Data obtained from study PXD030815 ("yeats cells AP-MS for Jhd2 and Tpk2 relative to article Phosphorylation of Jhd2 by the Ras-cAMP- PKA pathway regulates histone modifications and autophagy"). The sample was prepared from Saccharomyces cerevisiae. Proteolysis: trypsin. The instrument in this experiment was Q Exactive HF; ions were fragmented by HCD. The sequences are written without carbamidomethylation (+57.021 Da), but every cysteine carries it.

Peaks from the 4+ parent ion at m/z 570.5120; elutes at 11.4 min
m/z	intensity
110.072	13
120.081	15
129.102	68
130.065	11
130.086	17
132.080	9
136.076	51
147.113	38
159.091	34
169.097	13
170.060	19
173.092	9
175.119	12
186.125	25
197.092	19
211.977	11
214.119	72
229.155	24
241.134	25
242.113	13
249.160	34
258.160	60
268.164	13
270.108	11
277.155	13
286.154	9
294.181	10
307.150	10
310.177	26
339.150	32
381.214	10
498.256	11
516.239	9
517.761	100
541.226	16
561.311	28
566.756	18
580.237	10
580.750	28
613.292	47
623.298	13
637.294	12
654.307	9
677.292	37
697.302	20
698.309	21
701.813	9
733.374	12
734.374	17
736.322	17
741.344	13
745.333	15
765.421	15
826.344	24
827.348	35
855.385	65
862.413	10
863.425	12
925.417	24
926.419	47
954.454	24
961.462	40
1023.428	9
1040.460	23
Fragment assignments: 175.119: y1, 580.237: y4, 677.292: y5, 339.150: y5^2+, 1023.428: b8, 580.750: b9^2+, 637.294: b10^2+, 701.813: b11^2+, 745.333: b12^2+, 286.154: y2-H2O, 516.239: y4-CH4SO, 613.292: y5-CH4SO, 307.150: y5-CH4SO^2+, 736.322: b12-H2O^2+, 110.072: imm. H, 136.076: imm. Y
Top candidate: YKDESDREHLESLPEM(+15.99)ER
ID confidence: 90%
Precursor error: +0.7 ppm | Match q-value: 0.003 | Observed mass: 2278.019 Da